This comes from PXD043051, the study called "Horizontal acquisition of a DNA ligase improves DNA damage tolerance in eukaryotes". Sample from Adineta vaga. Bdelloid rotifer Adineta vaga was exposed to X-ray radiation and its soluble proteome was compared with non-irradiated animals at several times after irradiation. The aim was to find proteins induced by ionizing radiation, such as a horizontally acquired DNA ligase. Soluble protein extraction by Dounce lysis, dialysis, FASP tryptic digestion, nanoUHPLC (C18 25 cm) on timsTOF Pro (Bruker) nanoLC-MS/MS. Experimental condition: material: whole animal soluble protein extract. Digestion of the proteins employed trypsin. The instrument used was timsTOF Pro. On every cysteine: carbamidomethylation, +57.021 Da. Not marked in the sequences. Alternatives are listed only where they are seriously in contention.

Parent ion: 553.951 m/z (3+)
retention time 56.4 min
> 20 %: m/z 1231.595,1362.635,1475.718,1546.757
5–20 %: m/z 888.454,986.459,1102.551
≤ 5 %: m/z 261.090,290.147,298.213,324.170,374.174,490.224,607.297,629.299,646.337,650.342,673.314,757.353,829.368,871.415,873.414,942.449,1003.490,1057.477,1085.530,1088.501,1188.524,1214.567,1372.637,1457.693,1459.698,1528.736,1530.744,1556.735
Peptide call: IAIMEVDLERAEDR (firm)
Chemical formula: C69H118N20O25S | Intensity explained: 92% | Bond coverage: 9 of 13 | Neutral mass: 1658.831 Da | Order not shown by the fragments: L8-R10, A11-E12, D13-R14
Peak identities: 261.09 = internal-ME, 290.15 = y2, 298.21 = b3, 374.17 = internal-IME, 490.22 = y4, 607.30 = y10-H2O++, 629.30 = y5-NH3, 673.31 = y11-NH3++, 888.45 = y7, 986.46 = y8-NH3, 1003.49 = y8, 1085.53 = y9-NH3, 1102.55 = y9, 1214.57 = y10-NH3, 1231.60 = y10, 1362.64 = y11, 1475.72 = y12, 1528.74 = y13-H2O, 1546.76 = y13